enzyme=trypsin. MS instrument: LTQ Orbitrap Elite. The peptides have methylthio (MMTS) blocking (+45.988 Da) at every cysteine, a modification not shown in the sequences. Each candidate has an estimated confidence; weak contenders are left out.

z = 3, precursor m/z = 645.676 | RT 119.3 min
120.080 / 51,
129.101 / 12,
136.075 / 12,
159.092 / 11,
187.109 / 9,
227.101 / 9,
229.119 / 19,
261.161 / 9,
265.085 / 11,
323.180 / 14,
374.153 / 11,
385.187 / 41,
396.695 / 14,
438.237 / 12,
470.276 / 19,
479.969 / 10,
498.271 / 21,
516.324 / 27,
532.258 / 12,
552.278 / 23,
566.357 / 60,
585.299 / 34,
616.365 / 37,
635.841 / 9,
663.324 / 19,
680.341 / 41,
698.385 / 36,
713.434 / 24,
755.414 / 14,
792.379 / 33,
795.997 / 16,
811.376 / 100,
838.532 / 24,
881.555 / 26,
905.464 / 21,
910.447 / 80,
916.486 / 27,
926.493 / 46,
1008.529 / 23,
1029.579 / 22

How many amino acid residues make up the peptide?
The peptide has 16 residues.

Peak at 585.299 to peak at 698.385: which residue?
Difference 113.086, in line with leucine or isoleucine (L/I) (residue mass 113.084).

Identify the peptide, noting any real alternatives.
QLNQTILDVVMQNYQK
Probability: 0.90

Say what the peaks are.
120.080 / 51 [unknown],
129.101 / 12 [y1-H2O+],
136.075 / 12 [imm(Y)],
159.092 / 11 [unknown],
187.109 / 9 [unknown],
227.101 / 9 [unknown],
229.119 / 19 [unknown],
261.161 / 9 [unknown],
265.085 / 11 [unknown],
323.180 / 14 [unknown],
374.153 / 11 [unknown],
385.187 / 41 [unknown],
396.695 / 14 [unknown],
438.237 / 12 [y3+],
470.276 / 19 [unknown],
479.969 / 10 [unknown],
498.271 / 21 [unknown],
516.324 / 27 [unknown],
532.258 / 12 [unknown],
552.278 / 23 [y4+],
566.357 / 60 [unknown],
585.299 / 34 [b5+],
616.365 / 37 [unknown],
635.841 / 9 [unknown],
663.324 / 19 [unknown],
680.341 / 41 [y5+],
698.385 / 36 [b6+],
713.434 / 24 [unknown],
755.414 / 14 [unknown],
792.379 / 33 [unknown],
795.997 / 16 [unknown],
811.376 / 100 [y6+],
838.532 / 24 [unknown],
881.555 / 26 [unknown],
905.464 / 21 [unknown],
910.447 / 80 [y7+],
916.486 / 27 [unknown],
926.493 / 46 [b8+],
1008.529 / 23 [b9-NH3+],
1029.579 / 22 [unknown]

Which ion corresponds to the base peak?
Ion: y6+. m/z: 811.376. Corresponds to the last 6 residues (MQNYQK), charge 1+.

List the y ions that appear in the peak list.
y3, y4, y5, y6 and y7.

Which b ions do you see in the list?
b5, b6 and b8.